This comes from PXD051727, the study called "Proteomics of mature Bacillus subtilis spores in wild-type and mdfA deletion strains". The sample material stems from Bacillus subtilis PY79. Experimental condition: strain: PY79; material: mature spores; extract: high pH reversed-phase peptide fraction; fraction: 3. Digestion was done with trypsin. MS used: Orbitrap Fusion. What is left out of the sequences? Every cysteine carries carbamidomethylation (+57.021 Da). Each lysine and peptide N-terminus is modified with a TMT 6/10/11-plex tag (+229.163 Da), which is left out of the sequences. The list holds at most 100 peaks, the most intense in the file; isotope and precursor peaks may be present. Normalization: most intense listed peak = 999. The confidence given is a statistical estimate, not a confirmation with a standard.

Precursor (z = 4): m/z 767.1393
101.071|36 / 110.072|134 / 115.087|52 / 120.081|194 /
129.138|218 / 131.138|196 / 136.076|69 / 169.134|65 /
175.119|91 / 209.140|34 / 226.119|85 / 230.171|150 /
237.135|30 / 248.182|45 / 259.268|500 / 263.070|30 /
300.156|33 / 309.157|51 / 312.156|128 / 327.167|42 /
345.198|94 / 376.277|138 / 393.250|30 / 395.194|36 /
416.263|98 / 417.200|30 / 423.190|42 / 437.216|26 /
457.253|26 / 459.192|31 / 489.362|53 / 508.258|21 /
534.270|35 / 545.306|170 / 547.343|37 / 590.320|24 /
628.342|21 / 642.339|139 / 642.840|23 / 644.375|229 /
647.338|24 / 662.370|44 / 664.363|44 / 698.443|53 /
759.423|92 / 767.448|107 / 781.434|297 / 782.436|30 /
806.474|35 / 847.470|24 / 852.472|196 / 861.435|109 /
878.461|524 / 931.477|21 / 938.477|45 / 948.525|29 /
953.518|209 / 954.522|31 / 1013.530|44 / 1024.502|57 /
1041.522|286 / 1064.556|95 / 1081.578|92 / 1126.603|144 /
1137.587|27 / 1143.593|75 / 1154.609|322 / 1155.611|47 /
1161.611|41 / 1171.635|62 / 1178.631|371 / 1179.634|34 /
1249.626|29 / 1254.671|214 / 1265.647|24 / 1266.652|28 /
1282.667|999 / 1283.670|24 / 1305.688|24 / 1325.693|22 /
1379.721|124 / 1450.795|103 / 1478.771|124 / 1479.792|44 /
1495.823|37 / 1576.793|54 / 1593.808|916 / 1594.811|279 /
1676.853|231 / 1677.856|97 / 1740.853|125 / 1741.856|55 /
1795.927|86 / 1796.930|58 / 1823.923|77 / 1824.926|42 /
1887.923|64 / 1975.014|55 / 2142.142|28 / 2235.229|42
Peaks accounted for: immonium Q = 101.071, immonium H = 110.072, immonium F = 120.081, tag reporter = 129.138, tag reporter = 131.138, immonium Y = 136.076, y1 = 175.119, internal HV-CO = 209.140, internal QP = 226.119, intact tag = 230.171, internal HV = 237.135, internal DM(ox) = 263.070, internal VEA = 300.156, internal PQT-H2O = 309.157, internal PVD = 312.156, internal PQT = 327.167, b1 = 345.198, y4 = 416.263, internal AHVE = 437.216, internal PVDM(ox) = 459.192, b2 = 508.258, internal YRVD = 534.270, y5 = 545.306, y6 = 644.375, b3-NH3 = 647.338, b3 = 664.363, y7 = 781.434, y7 13C = 782.436, y8 = 852.472, b5-NH3 = 861.435, b5 = 878.461, y9 = 953.518, y9 13C = 954.522, a6 = 1013.530, b6-NH3 = 1024.502, b6 = 1041.522, y10-NH3 = 1064.556, y10 = 1081.578, b7-NH3 = 1137.587, b7 = 1154.609, b7 13C = 1155.611, y11-NH3 = 1161.611, y11 = 1178.631, y11 13C = 1179.634, a8 = 1254.671, b8-NH3 = 1265.647, b8-NH3 13C = 1266.652, b8 = 1282.667, b8 13C = 1283.670, y12 = 1325.693, b9 = 1379.721, b11-NH3 = 1576.793, b11 = 1593.808, b11 13C = 1594.811, b12-CH4SO = 1676.853, b12-CH4SO 13C = 1677.856, b12 = 1740.853, b12 13C = 1741.856, b13-CH4SO = 1823.923, b13-CH4SO 13C = 1824.926, b13 = 1887.923
Hits:
#1 DYRVDYIQPVDM(ox)FPQTAHVEAVAR (prob. 99%)
Modifications: oxidation on M12
Precursor error: +0.0 ppm
Explained intensity: 76%
Cleavages seen: 19 of 23
Source protein: Uncharacterized RNA methyltransferase YfjO (yfjO, O31545)
Taxon: Bacillus subtilis
Observed mass: 3064.528 Da